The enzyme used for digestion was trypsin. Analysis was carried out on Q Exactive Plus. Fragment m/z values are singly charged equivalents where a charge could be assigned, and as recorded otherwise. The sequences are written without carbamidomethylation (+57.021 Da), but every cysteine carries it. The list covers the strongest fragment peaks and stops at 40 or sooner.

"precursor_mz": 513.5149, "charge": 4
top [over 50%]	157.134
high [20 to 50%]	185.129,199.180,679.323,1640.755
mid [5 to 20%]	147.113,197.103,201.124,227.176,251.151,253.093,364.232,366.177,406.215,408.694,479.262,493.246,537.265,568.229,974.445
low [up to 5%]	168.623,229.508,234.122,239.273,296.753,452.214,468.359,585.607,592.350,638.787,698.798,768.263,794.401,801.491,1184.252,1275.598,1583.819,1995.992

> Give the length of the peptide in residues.
It contains 18 residues.

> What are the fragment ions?
y1 +K = 147.113; y3 +CV = 406.215; y4 +S = 493.246; y5 +W = 679.323; y6(2+) +H = 408.694; y7(2+) +S = 452.214; y8 +A = 974.445; y9(2+) +V = 537.265; y11 +SD = 1275.598; y14 +HDL = 1640.755; b2 +AL = 185.129; a2 = 157.134; internal-LL-28 = 199.180; internal-LS = 201.124; internal-LL = 227.176; internal-IH = 251.151; internal-HD = 253.093; internal-LIH = 364.232; internal-IHD = 366.177; internal-LIHD = 479.262

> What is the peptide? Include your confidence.
1. ALLIHDLSDVASHWSCVK (0.99)

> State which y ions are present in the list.
y1, y3, y4, y5, y6, y7, y8, y9, y11 and y14.

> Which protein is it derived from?
Carbamoyl phosphate synthase small chain (carA, A0A060HHP4), residues 82 to 99.